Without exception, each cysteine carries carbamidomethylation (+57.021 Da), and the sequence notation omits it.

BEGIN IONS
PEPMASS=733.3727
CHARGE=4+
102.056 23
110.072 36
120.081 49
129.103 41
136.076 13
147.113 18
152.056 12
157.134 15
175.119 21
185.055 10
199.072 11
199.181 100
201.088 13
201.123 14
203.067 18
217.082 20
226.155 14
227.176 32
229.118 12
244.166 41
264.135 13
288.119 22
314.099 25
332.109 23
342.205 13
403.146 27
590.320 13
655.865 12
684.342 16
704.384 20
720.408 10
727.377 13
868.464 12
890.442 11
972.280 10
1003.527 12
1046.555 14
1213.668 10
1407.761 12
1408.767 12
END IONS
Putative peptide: ILDSEALSGDARKS(ph)PPPILYHTSGTPK
Certainty: 55%
Competing matches: ILDSEALS(ph)GDARKSPPPILYHTSGTPK - 20%; ILDS(ph)EALSGDARKSPPPILYHTSGTPK - 15%
Same sequence; the site is what is uncertain.
Organism: Neurospora crassa
Precursor neutral mass: 2929.462 Da
Peak labels for the first candidate:
199.181 → a2
244.166 → y2
129.103 → y1-18
110.072 → immonium H
227.176 → b2
403.146 → internal DSEA
314.099 → internal DSE-18
332.109 → internal DSE
102.056 → immonium E
288.119 → internal SEA
217.082 → internal SE
704.384 → y13^2
203.067 → internal DS
147.113 → y1
201.123 → internal LS
226.155 → y2-18
590.320 → y6
136.076 → immonium Y
201.088 → internal EA
342.205 → b3
727.377 → y7
229.118 → internal LD
1003.527 → y9
1408.767 → y13 iso1
655.865 → y12^2
1407.761 → y13
890.442 → y8
199.072 → internal SE-18
185.055 → internal DS-18
1213.668 → y11

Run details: The biological material was derived from Neurospora crassa. Conditions of this sample: strain: FGSC 2489; genotype: wild type; medium: Vogel's salts, pre-grown on 2% sucrose; treatment: D-galacturonic acid + L-rhamnose; dose: 1 mM each; time: 2 minute; extract: IMAC phosphopeptide enrichment. Digest: trypsin. For these measurements the instrument was Q Exactive.